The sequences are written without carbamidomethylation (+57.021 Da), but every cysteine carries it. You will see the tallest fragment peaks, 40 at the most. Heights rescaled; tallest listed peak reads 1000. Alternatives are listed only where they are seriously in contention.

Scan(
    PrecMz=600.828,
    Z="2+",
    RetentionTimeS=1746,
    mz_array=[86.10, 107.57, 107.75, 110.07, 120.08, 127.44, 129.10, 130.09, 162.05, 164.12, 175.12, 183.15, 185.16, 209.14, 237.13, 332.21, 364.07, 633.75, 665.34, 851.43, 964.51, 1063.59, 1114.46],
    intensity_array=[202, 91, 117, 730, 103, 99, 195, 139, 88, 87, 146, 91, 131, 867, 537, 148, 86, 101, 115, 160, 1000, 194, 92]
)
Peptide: HVLSVNQFTR
Probability correct: 0.99
Mods: none
Monoisotopic mass: 1199.6411 Da
Share of listed intensity explained: 76%
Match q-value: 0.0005
Protein match: Pyrimidine-specific carbamoyl phosphate synthase-aspartate carbamoyl transferase (ASPBRDRAFT_28713, A0A1L9UPP6)
Fragment matches:
86.10 imm L/I
110.07 imm H
120.08 imm F
175.12 y_1
209.14 a_2
237.13 b_2
332.21 b_3-H2O
665.34 y_5
851.43 y_7
964.51 y_8
1063.59 y_9

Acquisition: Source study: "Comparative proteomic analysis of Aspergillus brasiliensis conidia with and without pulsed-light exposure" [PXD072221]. The sample derives from Aspergillus brasiliensis CBS 101740. Experimental condition: strain: CBS 101740; material: conidia; treatment: untreated control; dose: 0 J/cm2. Proteolysis was carried out with trypsin. Instrument of acquisition: Q Exactive HF.